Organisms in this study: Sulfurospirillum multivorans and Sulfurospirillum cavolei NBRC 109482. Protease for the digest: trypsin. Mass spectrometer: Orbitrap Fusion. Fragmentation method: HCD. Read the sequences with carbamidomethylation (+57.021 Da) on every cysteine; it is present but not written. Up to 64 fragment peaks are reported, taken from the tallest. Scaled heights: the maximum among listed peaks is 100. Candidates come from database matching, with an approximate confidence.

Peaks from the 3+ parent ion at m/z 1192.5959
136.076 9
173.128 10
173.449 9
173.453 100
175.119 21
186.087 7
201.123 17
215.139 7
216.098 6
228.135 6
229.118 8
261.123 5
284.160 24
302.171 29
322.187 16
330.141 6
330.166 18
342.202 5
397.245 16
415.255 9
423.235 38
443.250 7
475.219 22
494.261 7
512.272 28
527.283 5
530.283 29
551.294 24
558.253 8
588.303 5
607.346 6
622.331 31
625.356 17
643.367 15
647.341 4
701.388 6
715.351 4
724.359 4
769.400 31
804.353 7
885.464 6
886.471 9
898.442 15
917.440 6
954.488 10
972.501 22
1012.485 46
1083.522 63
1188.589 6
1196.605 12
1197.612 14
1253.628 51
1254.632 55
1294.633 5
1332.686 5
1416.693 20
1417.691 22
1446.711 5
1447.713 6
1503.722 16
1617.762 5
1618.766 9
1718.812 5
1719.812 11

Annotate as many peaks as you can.
136.076 Y immonium | 173.128 a2 | 175.119 y1 | 186.087 int. NA | 201.123 b2 | 215.139 int. LT | 216.098 int. TN | 228.135 int. LN | 229.118 int. ID | 261.123 int. PY | 284.160 b3-H2O | 302.171 b3 | 322.187 y2 | 330.141 int. QNS | 330.166 int. TID | 342.202 int. IDI | 397.245 b4-H2O | 415.255 b4 | 423.235 y3 | 443.250 int. LTID | 475.219 int. PYVD | 512.272 b5-H2O | 530.283 b5 | 551.294 y4 | 588.303 int. PYVDI | 622.331 y5 | 625.356 b6-H2O | 643.367 b6 | 701.388 int. PYVDIL | 769.400 y6 | 885.464 b8 | 898.442 y7 | 954.488 b9-H2O | 972.501 b9 | 1012.485 y8 | 1083.522 y9 | 1196.605 y10 | 1197.612 y10 isotope | 1253.628 y11 | 1254.632 y11 isotope | 1416.693 y12 | 1417.691 y12 isotope | 1446.711 b13 | 1447.713 b13 isotope | 1503.722 y13 | 1617.762 y14 | 1618.766 y14 isotope | 1718.812 y15

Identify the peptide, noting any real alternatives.
SLTIDIQNSPYVDILNATNSYGLANEFAQTFR (0.99)

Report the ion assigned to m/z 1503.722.
What appears at m/z 1503.722 is y13, namely the last 13 residues (SYGLANEFAQTFR), charge 1+.

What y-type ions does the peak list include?
y1, y2, y3, y4, y5, y6, y7, y8, y9, y10, y11, y12, y13, y14 and y15.